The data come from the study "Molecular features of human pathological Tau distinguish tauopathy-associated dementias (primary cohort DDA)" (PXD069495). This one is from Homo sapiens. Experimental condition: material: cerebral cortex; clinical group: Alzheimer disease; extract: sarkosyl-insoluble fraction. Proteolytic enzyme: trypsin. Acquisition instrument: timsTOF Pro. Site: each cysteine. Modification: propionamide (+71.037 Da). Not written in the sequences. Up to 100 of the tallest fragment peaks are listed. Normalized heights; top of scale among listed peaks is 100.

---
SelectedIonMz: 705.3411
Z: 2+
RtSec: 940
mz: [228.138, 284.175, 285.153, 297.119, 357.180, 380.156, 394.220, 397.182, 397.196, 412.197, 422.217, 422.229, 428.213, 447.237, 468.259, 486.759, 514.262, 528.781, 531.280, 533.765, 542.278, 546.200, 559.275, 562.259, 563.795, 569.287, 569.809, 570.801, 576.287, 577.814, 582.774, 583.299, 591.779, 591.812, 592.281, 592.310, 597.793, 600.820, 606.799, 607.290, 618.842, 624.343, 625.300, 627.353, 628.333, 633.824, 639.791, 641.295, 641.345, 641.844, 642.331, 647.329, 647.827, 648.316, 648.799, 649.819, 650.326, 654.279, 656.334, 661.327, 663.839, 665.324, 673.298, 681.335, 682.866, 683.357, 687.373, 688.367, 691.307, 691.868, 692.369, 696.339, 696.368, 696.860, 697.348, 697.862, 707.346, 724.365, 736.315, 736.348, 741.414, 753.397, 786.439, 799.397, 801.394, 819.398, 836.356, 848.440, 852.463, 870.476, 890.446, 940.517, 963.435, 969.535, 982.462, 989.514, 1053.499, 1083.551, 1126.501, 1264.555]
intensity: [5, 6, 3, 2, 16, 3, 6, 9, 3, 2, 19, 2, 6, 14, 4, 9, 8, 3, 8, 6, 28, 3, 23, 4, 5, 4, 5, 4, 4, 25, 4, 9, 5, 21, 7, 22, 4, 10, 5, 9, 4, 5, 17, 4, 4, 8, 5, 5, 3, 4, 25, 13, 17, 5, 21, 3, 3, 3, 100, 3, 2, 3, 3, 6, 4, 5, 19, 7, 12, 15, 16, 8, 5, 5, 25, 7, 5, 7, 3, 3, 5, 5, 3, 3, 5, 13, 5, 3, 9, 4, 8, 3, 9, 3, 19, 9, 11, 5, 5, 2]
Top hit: INEAYKEDYHK
Conf.: 0.99
Lower-ranked matches: none close
Backbone bonds with an ion: 9 of 10 | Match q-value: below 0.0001 | Species: Homo sapiens | Termini: one end was not made by the enzyme | Order not shown by the fragments: H10-K11
What each peak is:
y10 2+ 648.799
y7 982.462
b3 357.180
y3 447.237
y6 819.398
y5 691.307
y8 1053.499
b8 963.435
precursor-H2O 2+ 696.339
y2 284.175
b4 428.213
b9 1126.501
b2 228.138
y10-H2O 2+ 639.791
y6-H2O 801.394
y9 2+ 591.779
y9-H2O 2+ 582.774
y4 562.259
y5-H2O 673.298